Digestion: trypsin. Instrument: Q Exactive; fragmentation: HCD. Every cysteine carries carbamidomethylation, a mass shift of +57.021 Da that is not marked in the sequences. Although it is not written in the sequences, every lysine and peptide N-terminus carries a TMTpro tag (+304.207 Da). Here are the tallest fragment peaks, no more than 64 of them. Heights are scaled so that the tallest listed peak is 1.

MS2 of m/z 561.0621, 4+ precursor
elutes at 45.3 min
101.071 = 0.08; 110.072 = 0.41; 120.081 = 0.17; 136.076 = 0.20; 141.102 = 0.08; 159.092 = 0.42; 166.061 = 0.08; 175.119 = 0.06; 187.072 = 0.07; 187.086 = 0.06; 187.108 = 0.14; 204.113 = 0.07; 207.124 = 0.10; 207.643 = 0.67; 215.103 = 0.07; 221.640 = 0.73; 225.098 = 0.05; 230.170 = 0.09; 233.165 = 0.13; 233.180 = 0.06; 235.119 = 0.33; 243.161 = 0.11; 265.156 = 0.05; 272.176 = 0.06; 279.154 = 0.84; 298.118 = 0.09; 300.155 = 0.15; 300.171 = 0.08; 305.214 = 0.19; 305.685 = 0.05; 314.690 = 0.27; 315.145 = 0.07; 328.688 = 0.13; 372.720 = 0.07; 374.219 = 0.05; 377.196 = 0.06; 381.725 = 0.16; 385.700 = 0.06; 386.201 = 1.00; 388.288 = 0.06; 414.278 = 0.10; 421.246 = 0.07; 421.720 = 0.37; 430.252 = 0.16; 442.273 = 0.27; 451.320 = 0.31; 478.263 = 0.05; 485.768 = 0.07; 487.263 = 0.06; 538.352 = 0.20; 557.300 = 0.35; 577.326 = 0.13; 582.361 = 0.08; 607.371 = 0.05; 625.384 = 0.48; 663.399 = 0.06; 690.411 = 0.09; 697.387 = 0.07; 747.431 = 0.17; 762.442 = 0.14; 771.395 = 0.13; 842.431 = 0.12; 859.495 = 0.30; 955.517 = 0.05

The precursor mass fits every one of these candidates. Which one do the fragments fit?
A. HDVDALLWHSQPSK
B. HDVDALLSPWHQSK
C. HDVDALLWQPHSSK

Selected: C, HDVDALLWQPHSSK. b and y ions matched in the spectrum: 13 for A, 13 for B and 18 for C.

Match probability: 99%
Matched peaks: Q immonium 101.071 | H immonium 110.072 | W immonium 159.092 | internal DA 187.072 | internal DV-CO 187.108 | internal PH-CO 207.124 | internal DV 215.103 | b1(2+) 221.640 | internal HS 225.098 | internal PH 235.119 | internal LW-CO 272.176 | b2(2+) 279.154 | internal DAL 300.155 | internal LW 300.171 | intact tag 305.214 | internal WQ 315.145 | b3(2+) 328.688 | y4-H2O(2+) 372.720 | b4-H2O(2+) 377.196 | y4(2+) 381.725 | b4(2+) 386.201 | a1 414.278 | y5-H2O(2+) 421.246 | b5(2+) 421.720 | y5(2+) 430.252 | b1 442.273 | y1 451.320 | b6(2+) 478.263 | y6-NH3(2+) 485.768 | y2 538.352 | b2 557.300 | y3-H2O 607.371 | y3 625.384 | y4 762.442 | b4 771.395 | b5 842.431 | y5 859.495 | b6 955.517